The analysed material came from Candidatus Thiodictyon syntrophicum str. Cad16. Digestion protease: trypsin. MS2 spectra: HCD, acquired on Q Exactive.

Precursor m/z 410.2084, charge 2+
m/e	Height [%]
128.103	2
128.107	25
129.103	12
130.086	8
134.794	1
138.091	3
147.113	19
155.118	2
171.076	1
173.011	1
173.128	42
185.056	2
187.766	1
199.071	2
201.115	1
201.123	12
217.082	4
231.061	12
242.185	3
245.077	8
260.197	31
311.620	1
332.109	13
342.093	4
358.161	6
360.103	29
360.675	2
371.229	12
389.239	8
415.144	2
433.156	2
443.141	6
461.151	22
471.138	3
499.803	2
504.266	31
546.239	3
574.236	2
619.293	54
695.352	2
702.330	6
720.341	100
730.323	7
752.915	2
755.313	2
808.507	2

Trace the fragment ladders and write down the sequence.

The precursor ion (m/z 410.2084, charge 2+) has a neutral mass of 818.402 Da.

Starting from water plus a proton (19.018), the y series reads from the C-terminus:
y1 147.113: +128.095 = K
y2 260.197: +113.084 = L/I
y3 389.239: +129.042 = E
y4 504.266: +115.027 = D
y5 619.293: +115.027 = D
y6 720.341: +101.048 = T
Step from the final y ion to the whole peptide (MH+): 99.07 = V

Spectrum assigned to VTDDELK (calc. 818.402 Da). Caveat: nothing in these steps tells L from I.

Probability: 99%
Fragment ions: y1-H2O+ (129.10); y1-NH3+ (130.09); y1+ (147.11); a2+ (173.13); internal TD-H2O (199.07); b2+ (201.12); internal TD (217.08); internal DD (231.06); y2-H2O+ (242.19); internal DE (245.08); y2+ (260.20); internal TDD (332.11); internal DDE-H2O (342.09); internal DEL (358.16); internal DDE (360.10); y6++ (360.68); y3-H2O+ (371.23); y3+ (389.24); internal TDDE (461.15); y4+ (504.27); y5+ (619.29); y6-H2O+ (702.33); y6+ (720.34)